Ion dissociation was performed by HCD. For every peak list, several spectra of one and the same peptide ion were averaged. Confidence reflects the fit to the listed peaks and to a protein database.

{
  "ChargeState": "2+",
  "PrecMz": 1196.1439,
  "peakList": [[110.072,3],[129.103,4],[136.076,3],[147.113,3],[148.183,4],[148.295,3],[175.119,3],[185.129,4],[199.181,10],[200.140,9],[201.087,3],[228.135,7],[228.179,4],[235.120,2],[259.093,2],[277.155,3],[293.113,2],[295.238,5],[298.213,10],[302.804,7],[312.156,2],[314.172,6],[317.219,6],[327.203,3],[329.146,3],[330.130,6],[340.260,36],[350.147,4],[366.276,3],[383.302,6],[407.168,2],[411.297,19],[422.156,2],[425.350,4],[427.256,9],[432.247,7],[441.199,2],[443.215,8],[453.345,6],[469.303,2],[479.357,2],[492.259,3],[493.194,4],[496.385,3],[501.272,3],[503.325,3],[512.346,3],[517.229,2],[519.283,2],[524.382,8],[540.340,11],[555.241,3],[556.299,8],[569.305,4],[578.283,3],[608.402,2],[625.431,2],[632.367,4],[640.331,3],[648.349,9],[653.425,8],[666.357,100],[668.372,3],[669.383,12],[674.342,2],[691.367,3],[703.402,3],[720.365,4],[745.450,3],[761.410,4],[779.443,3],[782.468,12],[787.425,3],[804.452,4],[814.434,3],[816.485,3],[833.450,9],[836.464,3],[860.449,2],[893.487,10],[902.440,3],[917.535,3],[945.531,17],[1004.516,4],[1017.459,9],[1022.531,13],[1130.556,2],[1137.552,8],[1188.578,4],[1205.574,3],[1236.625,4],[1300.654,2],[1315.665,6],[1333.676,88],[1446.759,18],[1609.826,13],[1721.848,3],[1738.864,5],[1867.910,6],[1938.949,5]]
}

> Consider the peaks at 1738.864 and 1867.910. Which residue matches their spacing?
That is a gap of 129.046, so it matches glutamate (E) (residue mass 129.043).

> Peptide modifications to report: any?
Modifications to report: none.

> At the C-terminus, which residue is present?
K, that is, lysine.

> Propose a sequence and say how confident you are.
LLILAEEYLPVDEGGIPHDGLK - 99%

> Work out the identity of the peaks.
110.072 is H immonium, 129.103 is y1-H2O, 136.076 is Y immonium, 147.113 is y1, 185.129 is internal LA, 199.181 is a2, 201.087 is internal AE, 228.135 is internal GGI, 235.120 is internal PH, 259.093 is internal EE, 277.155 is internal YL, 293.113 is internal EY, 298.213 is internal ILA, 312.156 is internal PVD, 314.172 is internal LAE, 317.219 is y3, 330.130 is internal AEE, 340.260 is b3, 350.147 is internal PHD, 407.168 is internal PHDG, 411.297 is internal LILA, 422.156 is internal EEY, 425.350 is a4, 427.256 is internal ILAE, 432.247 is y4, 441.199 is internal PVDE, 443.215 is internal LAEE, 453.345 is b4, 493.194 is internal AEEY, 496.385 is a5, 524.382 is b5, 555.241 is internal PVDEGG, 569.305 is y5, 625.431 is a6, 648.349 is y6-H2O, 653.425 is b6, 666.357 is y6, 779.443 is y7, 782.468 is b7, 836.464 is y8, 893.487 is y9, 917.535 is a8, 945.531 is b8, 1004.516 is y10-H2O, 1022.531 is y10, 1137.552 is y11, 1236.625 is y12, 1315.665 is y13-H2O, 1333.676 is y13, 1446.759 is y14, 1609.826 is y15, 1721.848 is y16-NH3, 1738.864 is y16, 1867.910 is y17, 1938.949 is y18

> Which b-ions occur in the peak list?
b3, b4, b5, b6, b7 and b8.

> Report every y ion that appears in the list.
y1, y3, y4, y5, y6, y7, y8, y9, y10, y11, y12, y13, y14, y15, y16, y17 and y18.

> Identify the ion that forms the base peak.
m/z 666.357: y6, the last 6 residues (PHDGLK), charge 1+.

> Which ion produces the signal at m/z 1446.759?
The signal at m/z 1446.759 corresponds to y14, namely the last 14 residues (LPVDEGGIPHDGLK), charge 1+.